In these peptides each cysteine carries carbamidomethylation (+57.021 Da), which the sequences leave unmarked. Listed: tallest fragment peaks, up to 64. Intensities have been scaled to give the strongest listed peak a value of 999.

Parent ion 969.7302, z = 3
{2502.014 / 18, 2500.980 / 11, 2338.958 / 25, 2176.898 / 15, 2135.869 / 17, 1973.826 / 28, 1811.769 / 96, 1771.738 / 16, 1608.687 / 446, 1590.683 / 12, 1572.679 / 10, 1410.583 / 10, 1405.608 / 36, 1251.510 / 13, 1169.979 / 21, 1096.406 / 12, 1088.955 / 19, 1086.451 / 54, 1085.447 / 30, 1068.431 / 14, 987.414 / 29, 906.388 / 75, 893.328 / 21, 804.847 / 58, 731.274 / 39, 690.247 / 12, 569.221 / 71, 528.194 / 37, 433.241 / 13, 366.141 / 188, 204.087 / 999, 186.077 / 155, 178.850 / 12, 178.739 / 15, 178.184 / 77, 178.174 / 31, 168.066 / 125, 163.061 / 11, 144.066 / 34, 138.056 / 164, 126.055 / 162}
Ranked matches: unknown
Precursor neutral mass: 2906.169 Da

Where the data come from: Experimental condition: organism: Mus musculus; material: brain; treatment: fucosidase. Protease used: trypsin. The fragmentation method was HCD, and the measurements were made on Orbitrap Fusion Lumos.